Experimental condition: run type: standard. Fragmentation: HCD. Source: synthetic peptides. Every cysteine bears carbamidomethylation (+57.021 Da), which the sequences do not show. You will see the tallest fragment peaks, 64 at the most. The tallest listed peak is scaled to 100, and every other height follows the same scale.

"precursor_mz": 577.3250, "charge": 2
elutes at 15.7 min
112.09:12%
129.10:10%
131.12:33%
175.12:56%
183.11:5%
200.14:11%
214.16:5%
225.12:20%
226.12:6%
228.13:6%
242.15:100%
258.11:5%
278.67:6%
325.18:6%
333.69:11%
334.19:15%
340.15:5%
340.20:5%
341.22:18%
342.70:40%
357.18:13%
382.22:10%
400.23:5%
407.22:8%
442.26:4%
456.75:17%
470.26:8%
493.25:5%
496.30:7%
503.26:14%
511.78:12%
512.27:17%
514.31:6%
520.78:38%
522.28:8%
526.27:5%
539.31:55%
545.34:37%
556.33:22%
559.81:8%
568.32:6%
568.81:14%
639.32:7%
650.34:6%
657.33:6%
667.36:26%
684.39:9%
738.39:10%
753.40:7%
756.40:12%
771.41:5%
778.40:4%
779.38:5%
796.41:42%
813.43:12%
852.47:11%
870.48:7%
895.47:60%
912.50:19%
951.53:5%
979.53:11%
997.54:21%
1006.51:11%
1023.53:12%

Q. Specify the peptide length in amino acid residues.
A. 9 residues in total.

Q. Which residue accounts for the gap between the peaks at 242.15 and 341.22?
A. Observed 99.07, residue mass 99.07, matched to valine (V).

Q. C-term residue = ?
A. Arginine (R).

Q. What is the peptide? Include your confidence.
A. IQVEQPQRR
P(correct): 0.99
Also possible: -

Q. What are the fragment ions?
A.
* 112.09 = Imm-R-17
* 175.12 = y(1)
* 200.14 = int. QV-28
* 214.16 = a(2)
* 225.12 = b(2)-17
* 226.12 = int. QP
* 228.13 = int. QV
* 242.15 = b(2)
* 258.11 = int. EQ
* 278.67 = y(4)^2
* 334.19 = y(5)-17^2
* 341.22 = b(3)
* 342.70 = y(5)^2
* 357.18 = int. QVE
* 382.22 = int. PQR
* 407.22 = y(6)^2
* 456.75 = y(7)^2
* 470.26 = b(4)
* 511.78 = y(8)-18^2
* 512.27 = y(8)-17^2
* 520.78 = y(8)^2
* 539.31 = y(4)-17
* 556.33 = y(4)
* 568.32 = prec-18^2
* 568.81 = prec-17^2
* 667.36 = y(5)-17
* 684.39 = y(5)
* 796.41 = y(6)-17
* 813.43 = y(6)
* 895.47 = y(7)-17
* 912.50 = y(7)
* 951.53 = a(8)
* 979.53 = b(8)
* 1023.53 = y(8)-17

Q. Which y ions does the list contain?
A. y1, y4, y5, y6, y7 and y8.